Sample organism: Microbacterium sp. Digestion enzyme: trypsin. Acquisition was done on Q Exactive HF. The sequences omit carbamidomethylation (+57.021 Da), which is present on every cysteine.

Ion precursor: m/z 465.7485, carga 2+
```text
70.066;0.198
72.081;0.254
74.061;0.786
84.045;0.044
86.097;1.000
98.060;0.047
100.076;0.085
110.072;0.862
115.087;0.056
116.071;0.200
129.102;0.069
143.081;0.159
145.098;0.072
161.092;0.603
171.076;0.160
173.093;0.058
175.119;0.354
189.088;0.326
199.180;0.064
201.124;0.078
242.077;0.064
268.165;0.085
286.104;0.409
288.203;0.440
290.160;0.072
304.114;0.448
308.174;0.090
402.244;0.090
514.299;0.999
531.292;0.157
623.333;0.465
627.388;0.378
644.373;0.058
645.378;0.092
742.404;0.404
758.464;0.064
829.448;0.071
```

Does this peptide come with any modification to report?
Modifications to report: none.

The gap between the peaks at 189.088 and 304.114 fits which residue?
The spacing of 115.026 matches aspartate (D), whose residue mass is 115.027.

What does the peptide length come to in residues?
Peptide length = 8 residues.

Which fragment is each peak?
175.119 y(1) +R, 288.203 y(2) +L, 514.299 y(4) +PE, 627.388 y(5) +L, 742.404 y(6) +D, 829.448 y(7) +S, 189.088 b(2) +TS, 304.114 b(3) +D, 171.076 b(2)-H2O, 286.104 b(3)-H2O, 74.061 a(1), 161.092 a(2), 70.066 Imm-P, 84.045 Imm-E-H2O, 86.097 Imm-L/I

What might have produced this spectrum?
TSDLPELR
Certainty: secure, 99%